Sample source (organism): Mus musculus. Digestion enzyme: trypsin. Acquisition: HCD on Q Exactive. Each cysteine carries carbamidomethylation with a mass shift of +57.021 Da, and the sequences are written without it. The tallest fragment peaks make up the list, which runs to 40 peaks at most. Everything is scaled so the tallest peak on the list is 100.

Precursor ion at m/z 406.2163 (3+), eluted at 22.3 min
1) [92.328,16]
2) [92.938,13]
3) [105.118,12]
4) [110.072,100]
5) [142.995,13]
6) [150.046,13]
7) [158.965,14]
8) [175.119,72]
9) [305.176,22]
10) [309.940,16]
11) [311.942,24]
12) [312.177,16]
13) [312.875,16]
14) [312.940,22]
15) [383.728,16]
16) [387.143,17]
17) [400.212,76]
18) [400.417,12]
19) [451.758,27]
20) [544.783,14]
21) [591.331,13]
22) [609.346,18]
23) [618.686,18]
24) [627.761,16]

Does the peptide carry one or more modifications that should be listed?
No, there is none to report.

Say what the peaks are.
y1+ +R = 175.119, y2+ +H = 312.177, y5+ +PSL = 609.346, y5++ = 305.176, y7++ +HR = 451.758, y9++ +GE = 544.783, y5-H2O+ = 591.331, prec-H2O+++ = 400.212, imm. H = 110.072

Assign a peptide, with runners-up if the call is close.
QGEHRPSLHR, probability 99%

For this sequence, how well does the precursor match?
The deviation from the calculated m/z of 406.2146 is +4.1 ppm.